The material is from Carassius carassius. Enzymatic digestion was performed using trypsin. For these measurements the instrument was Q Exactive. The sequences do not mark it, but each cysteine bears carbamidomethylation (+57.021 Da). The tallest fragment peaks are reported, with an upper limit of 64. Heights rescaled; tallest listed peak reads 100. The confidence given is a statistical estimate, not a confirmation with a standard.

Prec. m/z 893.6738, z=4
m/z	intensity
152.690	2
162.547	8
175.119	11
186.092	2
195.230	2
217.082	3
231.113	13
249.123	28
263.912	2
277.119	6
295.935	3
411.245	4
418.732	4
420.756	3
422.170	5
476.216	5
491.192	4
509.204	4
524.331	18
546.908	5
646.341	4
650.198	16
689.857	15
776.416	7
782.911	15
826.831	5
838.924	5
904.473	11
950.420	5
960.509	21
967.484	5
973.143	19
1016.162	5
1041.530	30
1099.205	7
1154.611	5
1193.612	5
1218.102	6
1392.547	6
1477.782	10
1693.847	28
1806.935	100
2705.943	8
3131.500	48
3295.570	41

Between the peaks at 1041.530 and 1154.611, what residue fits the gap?
Observed 113.081, residue mass 113.084, matched to leucine or isoleucine (L/I).

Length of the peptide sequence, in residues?
The peptide is 30 residues long.

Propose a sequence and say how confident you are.
EFYSEADASHCINQILESVSHIHQHDIVHR [confident]

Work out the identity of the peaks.
175.119,y1
217.082,int SE
249.123,a2
277.119,b2
411.245,y3
422.170,b3-H2O
509.204,b4-H2O
524.331,y4
646.341,y10^2+
689.857,y11^2+
776.416,y6
782.911,y13^2+
826.831,b14^2+
838.924,y14-NH3^2+
904.473,y7
960.509,y16^2+
1041.530,y8
1099.205,y28^3+
1154.611,y9
1218.102,y20^2+
1392.547,b12-H2O
1477.782,y12
1693.847,y14
1806.935,y15
3295.570,y28

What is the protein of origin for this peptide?
calcium/calmodulin-dependent protein kinase (LOC113112733, A0A6P6QPR7, Carassius auratus), residues 106 to 135.

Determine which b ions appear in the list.
b2 and b14.

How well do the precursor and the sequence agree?
The m/z calculates to 893.6747, so the error is -1.1 ppm.